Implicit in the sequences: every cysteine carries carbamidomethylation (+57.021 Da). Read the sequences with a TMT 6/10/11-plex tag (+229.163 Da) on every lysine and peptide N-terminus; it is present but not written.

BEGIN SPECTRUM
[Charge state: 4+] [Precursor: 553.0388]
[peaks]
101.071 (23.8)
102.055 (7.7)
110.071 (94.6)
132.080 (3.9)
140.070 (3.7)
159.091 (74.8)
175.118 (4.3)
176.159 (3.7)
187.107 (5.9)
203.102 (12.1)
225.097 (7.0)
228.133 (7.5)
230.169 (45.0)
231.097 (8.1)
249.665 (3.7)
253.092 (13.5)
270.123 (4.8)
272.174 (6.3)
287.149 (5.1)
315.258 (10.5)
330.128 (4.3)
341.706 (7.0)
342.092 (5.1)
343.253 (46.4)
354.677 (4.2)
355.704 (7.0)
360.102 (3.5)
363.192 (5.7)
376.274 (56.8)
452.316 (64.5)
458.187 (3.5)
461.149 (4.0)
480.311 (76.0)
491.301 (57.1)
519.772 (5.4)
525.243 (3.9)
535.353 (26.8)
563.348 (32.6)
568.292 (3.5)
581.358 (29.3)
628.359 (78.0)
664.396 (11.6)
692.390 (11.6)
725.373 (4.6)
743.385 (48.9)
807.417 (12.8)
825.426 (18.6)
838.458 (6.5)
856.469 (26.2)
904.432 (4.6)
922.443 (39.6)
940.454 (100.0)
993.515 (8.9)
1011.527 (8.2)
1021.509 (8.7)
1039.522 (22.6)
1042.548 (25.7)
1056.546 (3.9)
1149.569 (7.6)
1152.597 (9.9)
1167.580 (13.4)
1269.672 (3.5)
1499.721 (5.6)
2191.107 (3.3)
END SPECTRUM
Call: LHTEDDVQWLDHDK
Est. probability: 0.99
Formula: C92[13C]8H151N23[15N]2O31
Theoretical neutral mass: 2208.1217 Da
Mass error: +2.0 ppm
Backbone bonds with an ion: 13 of 13
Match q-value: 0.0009
Observed mass: 2208.126 Da
Order not fixed by the main ion series: none
Peak labels: {"101.071": "imm Q", "102.055": "imm E", "110.071": "imm H", "159.091": "imm W", "203.102": "internal TE-CO", "225.097": "internal DH-CO", "228.133": "internal VQ", "230.169": "cleaved tag", "231.097": "internal TE", "253.092": "internal DH", "315.258": "a1", "330.128": "internal DDV", "342.092": "internal EDD-H2O", "343.253": "b1", "355.704": "b4++", "360.102": "internal EDD", "363.192": "y4-H2O++", "376.274": "y1", "452.316": "a2", "458.187": "internal DDVQ", "461.149": "internal TEDD", "480.311": "b2", "491.301": "y2", "563.348": "b3-H2O", "581.358": "b3", "628.359": "y3", "692.390": "b4-H2O", "725.373": "y4-H2O", "743.385": "y4", "807.417": "b5-H2O", "825.426": "b5", "838.458": "y5-H2O", "856.469": "y5", "922.443": "b6-H2O", "940.454": "b6", "1011.527": "a7", "1021.509": "b7-H2O", "1039.522": "b7", "1042.548": "y6", "1149.569": "b8-H2O", "1152.597": "y7-H2O", "1167.580": "b8", "1269.672": "y8", "1499.721": "y10"}

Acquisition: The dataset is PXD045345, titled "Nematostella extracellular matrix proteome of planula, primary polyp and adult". Organism of origin: Nematostella vectensis. Sample conditions: material: decellularized mesoglea (extracellular matrix). Protease: trypsin. Which instrument? Q Exactive.